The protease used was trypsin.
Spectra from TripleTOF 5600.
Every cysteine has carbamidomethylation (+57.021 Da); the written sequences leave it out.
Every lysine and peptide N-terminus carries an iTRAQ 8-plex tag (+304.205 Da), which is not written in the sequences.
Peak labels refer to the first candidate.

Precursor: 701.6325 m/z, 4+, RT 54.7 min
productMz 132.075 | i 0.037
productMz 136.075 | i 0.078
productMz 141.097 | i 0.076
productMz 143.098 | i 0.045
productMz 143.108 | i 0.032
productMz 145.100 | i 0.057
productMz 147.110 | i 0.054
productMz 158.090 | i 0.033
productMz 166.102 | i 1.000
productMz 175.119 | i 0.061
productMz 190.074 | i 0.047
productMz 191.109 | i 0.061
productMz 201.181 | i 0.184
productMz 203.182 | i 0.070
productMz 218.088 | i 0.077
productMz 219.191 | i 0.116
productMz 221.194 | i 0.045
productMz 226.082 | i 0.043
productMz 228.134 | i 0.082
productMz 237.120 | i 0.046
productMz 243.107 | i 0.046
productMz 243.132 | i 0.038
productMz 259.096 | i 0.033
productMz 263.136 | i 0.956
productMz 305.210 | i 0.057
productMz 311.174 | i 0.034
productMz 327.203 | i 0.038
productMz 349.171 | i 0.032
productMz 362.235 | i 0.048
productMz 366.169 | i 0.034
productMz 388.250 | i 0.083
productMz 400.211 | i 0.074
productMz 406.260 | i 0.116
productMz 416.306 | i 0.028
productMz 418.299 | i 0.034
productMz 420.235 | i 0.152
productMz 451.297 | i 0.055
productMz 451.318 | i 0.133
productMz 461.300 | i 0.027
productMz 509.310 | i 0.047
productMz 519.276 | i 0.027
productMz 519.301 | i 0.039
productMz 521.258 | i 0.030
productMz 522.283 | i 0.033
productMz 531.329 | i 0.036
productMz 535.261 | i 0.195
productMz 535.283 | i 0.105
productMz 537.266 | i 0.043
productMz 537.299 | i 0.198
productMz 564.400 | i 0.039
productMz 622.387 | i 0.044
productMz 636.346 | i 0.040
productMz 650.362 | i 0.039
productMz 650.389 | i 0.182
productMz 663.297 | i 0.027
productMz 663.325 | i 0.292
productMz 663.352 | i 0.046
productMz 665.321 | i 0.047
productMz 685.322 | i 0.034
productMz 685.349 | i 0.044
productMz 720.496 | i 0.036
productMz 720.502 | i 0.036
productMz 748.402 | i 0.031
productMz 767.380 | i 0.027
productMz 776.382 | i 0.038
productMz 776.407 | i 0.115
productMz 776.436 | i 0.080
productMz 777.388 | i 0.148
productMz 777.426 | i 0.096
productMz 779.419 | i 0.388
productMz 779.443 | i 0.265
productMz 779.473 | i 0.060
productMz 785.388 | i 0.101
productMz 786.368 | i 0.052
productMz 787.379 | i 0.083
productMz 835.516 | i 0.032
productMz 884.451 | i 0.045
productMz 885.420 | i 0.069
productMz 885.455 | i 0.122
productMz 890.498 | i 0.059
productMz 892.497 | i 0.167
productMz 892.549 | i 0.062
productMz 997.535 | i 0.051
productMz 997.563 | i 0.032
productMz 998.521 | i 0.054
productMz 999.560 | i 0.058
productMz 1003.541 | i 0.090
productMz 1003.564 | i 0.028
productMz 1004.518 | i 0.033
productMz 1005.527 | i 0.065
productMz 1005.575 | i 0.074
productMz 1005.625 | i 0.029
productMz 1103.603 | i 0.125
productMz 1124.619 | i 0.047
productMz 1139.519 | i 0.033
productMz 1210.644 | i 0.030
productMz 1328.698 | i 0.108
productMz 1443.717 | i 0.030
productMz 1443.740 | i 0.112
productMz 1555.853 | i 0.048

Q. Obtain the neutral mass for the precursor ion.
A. In daltons, 2802.501, from (m/z − 1.00728) × 4.

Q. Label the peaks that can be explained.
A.
- 451.318: y1 +K
- 564.400: y2 +I
- 720.502: y3 +R
- 835.516: y4 +D
- 519.301: y6++ +SD
- 1124.619: y7 +S
- 636.346: y8++ +F
- 1328.698: y9 +G
- 1443.740: y10 +D
- 406.260: b1 +T
- 537.299: b2 +M
- 650.389: b3 +L
- 779.419: b4 +E
- 892.497: b5 +L
- 1004.518: y15-NH3++
- 509.310: a2
- 622.387: a3
- 305.210: whole tag

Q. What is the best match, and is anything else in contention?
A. TMLELLNQLDGFSSDDRIK
Est. probability: 99%
Probable second peptide in the scan: DDQILNVLVTYTASSR, charge 3, m/z 700.38; its peaks: y1 175.119, b2 535.261, b3 663.325, b4 776.407, y8 884.451, y9 997.535, y11 1210.644